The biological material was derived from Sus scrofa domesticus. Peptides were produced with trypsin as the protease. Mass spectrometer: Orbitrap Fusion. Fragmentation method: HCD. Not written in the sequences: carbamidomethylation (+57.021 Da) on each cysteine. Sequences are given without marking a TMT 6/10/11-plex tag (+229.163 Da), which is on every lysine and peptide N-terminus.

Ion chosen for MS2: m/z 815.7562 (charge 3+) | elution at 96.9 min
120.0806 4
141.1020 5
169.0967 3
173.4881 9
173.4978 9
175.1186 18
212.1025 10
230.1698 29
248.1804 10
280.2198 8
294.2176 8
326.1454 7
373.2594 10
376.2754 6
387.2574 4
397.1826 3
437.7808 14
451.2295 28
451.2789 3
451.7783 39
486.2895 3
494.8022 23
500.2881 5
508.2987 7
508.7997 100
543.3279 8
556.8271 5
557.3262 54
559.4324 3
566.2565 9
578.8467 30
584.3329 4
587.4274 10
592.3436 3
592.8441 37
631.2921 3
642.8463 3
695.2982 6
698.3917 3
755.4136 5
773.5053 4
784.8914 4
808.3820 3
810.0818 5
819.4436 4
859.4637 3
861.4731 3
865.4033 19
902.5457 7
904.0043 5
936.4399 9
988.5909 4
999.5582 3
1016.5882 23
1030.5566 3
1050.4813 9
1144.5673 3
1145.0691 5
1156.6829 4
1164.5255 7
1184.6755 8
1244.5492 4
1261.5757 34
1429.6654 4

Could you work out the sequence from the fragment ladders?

From precursor m/z 815.7562 and charge 3+, the neutral mass comes to 2444.247 Da.

y series from the C-terminal end, starting value H2O + H+ (19.018):
y1 175.1186: +156.1008 = R
y3 451.2295: +276.1109 = tentatively E + F, order unknown
y4 566.2565: +115.0270 = D
y5 695.2982: +129.0417 = E
y6 808.3820: +113.0838 = L/I
y7 865.4033: +57.0213 = G
y8 936.4399: +71.0366 = A
y9 1050.4813: +114.0414 = N
y10 1164.5255: +114.0442 = N
y11 1261.5757: +97.0502 = P
y13 1429.6654: +168.0897 = tentatively A + P, order unknown
Difference between MH+ and the last y ion: 1015.59 = residues not identified by this step

b series, read from the N-terminus, starting from a proton (1.007):
b1 587.4274: +586.4201 = K(+229.16) with the terminal +229.16
b2 773.5053: +186.0779 = W
b3 902.5457: +129.0404 = E
b4 1016.5882: +114.0425 = N
b6 1184.6755: +168.0873 = tentatively A + P, order unknown

So far the sequence reads KWEN<168.0873>PNNAGLED<276.1109>R, with masses in place of the unread parts. Any L could be I.

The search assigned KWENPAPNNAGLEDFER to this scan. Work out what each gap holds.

168.0873: PA, 168.090 by calculation
276.1109: FE, 276.111 by calculation
Its calculated mass is 2444.249 Da, and the precursor gives 2444.247.

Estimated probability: 0.99
Peak labels: {"immonium F": 120.0806, "int PA-CO": 141.1020, "int PA": 169.0967, "y1": 175.1186, "int NP": 212.1025, "tag ion": 230.1698, "b1(2+)": 294.2176, "int PNN": 326.1454, "b2(2+)": 387.2574, "int APNN": 397.1826, "y3": 451.2295, "b3(2+)": 451.7783, "b4-NH3(2+)": 500.2881, "b4(2+)": 508.7997, "b5(2+)": 557.3262, "a1": 559.4324, "y4": 566.2565, "b6-NH3(2+)": 584.3329, "b1": 587.4274, "b6(2+)": 592.8441, "y11(2+)": 631.2921, "y5": 695.2982, "b8(2+)": 698.3917, "b9(2+)": 755.4136, "b2": 773.5053, "y6": 808.3820, "precursor-NH3(3+)": 810.0818, "b11(2+)": 819.4436, "y7": 865.4033, "b3": 902.5457, "y8": 936.4399, "a4": 988.5909, "b4-NH3": 999.5582, "b4": 1016.5882, "y9": 1050.4813, "a6": 1156.6829, "y10": 1164.5255, "b6": 1184.6755, "y11-NH3": 1244.5492, "y11": 1261.5757, "y13": 1429.6654}